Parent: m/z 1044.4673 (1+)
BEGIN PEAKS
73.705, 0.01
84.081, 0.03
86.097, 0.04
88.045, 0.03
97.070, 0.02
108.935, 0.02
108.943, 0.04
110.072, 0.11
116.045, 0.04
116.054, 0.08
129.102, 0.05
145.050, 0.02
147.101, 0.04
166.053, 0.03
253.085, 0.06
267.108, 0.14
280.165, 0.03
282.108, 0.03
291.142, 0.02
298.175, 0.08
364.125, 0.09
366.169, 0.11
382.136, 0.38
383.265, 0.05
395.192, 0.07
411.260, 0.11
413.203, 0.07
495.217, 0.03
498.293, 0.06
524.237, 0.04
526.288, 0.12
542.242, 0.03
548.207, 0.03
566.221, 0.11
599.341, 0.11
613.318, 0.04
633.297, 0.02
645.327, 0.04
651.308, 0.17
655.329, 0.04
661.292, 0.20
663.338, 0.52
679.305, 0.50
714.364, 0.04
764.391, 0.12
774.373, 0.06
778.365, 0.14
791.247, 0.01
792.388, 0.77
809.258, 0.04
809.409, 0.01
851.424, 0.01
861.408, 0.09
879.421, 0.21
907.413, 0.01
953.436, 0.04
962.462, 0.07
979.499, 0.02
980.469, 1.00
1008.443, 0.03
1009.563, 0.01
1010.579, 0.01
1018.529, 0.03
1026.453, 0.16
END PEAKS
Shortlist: {"HEDPSIISM(+15.99)": 0.99}
Formula: C43H69N11O17S
Calculated monoisotopic mass: 1043.4594 Da
Precursor mass error: +0.6 ppm
Intensity explained: 82%
Bond coverage: 7 of 8
Neutral mass: 1043.460 Da
Interpreted peaks:
- 980.47: precursor-CH4SO
- 792.39: b7
- 663.34: y6
- 679.31: b6
- 382.14: b3
- 879.42: b8
- 661.29: b6-H2O
- 651.31: a6
- 1026.45: precursor-H2O
- 778.37: y7
- 267.11: b2
- 764.39: a7
- 110.07: imm(H)
- 411.26: int PSII
- 366.17: y3
- 599.34: y6-CH4SO
- 566.22: b5
- 861.41: b8-H2O
- 298.18: int PSI
- 413.20: int DPSI
- 498.29: int PSIIS
- 774.37: b7-H2O
- 253.09: y2
- 645.33: y6-H2O
- 714.36: y7-CH4SO
- 86.10: imm(L/I)
- 548.21: b5-H2O
- 166.05: y1
- 280.17: int PSI-H2O
- 907.41: y8
- 851.42: a8

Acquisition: The biological material was derived from Homo sapiens. Conditions of this sample: strain: HMy2.C1R transfected with HLA-B*40:02; material: B lymphoblastoid cells; extract: HLA class I-bound peptides (W6/32 immunoaffinity, acid elution). Protease digestion: not performed. MS instrument: Q Exactive | fragmentation: HCD.